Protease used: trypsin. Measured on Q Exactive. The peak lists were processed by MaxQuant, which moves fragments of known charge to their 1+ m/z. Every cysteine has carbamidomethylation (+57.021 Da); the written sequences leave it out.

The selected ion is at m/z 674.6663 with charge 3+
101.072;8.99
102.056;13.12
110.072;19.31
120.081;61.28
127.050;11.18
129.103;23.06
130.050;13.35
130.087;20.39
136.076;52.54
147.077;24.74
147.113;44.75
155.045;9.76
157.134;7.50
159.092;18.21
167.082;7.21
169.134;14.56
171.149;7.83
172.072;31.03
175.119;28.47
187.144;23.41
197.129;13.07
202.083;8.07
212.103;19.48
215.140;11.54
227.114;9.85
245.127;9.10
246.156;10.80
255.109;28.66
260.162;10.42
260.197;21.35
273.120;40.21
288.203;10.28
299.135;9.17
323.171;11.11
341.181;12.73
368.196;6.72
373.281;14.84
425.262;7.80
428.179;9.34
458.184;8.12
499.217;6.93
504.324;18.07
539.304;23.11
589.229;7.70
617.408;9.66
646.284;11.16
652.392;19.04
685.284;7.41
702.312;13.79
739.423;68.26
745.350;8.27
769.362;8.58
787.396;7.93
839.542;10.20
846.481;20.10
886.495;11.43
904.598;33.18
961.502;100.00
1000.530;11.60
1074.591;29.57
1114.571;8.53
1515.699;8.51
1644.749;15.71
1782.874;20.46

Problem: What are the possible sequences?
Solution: {"VPNSEAFYNNFSLNHLR": 0.99}

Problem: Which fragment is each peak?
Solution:
- y6, 739.423
- imm. F, 120.081
- imm. Y, 136.076
- y1, 175.119
- y4, 539.304
- imm. H, 110.072
- y5, 652.392
- a2, 169.134
- imm. E, 102.056
- b2, 197.129
- y8, 1000.530
- y7, 886.495
- internal-PNSEAF, 646.284
- y2, 288.203
- internal-PNSE, 428.179
- internal-PNS, 299.135
- y9, 1114.571
- b7, 745.350
- y3, 425.262
- internal-PNSEA, 499.217

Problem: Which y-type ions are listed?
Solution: y1, y2, y3, y4, y5, y6, y7, y8 and y9.

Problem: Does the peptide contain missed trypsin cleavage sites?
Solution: Missed sites: 0.

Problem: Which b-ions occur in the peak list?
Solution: b2 and b7.